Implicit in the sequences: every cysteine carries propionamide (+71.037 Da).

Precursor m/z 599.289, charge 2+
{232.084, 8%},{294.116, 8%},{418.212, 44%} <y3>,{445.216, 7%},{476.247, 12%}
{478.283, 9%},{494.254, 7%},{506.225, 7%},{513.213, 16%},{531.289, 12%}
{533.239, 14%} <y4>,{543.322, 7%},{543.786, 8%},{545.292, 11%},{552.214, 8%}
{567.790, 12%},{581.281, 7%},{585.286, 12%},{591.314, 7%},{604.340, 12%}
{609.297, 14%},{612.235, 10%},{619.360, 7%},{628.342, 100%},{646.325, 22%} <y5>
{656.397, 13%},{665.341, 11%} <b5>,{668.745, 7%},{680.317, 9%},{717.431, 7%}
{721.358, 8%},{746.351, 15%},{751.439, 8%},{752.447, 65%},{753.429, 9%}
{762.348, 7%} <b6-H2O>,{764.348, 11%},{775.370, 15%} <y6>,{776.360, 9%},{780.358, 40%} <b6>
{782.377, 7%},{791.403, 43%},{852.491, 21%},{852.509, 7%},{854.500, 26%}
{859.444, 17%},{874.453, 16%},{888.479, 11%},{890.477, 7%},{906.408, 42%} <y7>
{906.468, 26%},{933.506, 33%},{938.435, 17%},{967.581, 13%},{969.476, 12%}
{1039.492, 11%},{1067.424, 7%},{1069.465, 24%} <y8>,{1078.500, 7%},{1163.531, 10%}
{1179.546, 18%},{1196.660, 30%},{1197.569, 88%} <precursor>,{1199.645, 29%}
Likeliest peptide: KYMELDPCK, 0.99
Calculated monoisotopic mass: 1196.5570 Da
Backbone bonds with an ion: 6 of 8
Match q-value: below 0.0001
Organism: Homo sapiens

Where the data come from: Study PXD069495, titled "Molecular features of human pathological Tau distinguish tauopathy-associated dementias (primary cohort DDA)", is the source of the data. The analysed material came from Homo sapiens. Sample conditions: material: cerebral cortex; clinical group: chronic traumatic encephalopathy; extract: sarkosyl-insoluble fraction. Cleavage enzyme: trypsin. The data come from timsTOF Pro.